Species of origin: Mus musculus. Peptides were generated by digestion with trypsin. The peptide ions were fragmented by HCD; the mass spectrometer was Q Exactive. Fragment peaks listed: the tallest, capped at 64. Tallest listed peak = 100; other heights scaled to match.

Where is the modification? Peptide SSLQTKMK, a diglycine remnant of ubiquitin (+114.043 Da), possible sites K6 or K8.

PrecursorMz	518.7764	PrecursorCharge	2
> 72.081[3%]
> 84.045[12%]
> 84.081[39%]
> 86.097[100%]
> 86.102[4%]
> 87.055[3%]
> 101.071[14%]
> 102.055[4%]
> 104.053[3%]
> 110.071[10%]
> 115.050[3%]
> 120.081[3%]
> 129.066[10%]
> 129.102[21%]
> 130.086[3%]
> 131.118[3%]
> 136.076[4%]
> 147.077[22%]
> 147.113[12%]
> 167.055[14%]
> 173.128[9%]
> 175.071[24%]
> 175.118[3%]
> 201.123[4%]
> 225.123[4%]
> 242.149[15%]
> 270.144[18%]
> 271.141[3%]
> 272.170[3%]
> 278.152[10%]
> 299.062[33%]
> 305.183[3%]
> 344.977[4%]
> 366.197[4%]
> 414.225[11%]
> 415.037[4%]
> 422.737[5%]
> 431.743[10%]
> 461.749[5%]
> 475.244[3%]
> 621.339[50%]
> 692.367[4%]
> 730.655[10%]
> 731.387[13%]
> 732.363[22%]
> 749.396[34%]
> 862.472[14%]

Putting the modification on K6 matches y1 at 147.113 and y2 at 278.152; putting it on K8 does not. Site: K6. Peptide: SSLQTK(gg)MK.

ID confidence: near certain
Annotated peaks:
mz,ion
84.045,imm. Q-NH3
84.081,imm. K-NH3
86.097,imm. L/I
101.071,imm. Q
104.053,imm. M
129.102,y1-H2O
130.086,y1-NH3
147.077,a2
147.113,y1
173.128,int SL-CO
175.071,b2
201.123,int SL
242.149,int LQ
270.144,b3-H2O
278.152,y2
366.197,y5-H2O++
422.737,y6-H2O++
431.743,y6++
621.339,y4
731.387,y5-H2O
732.363,y5-NH3
749.396,y5
862.472,y6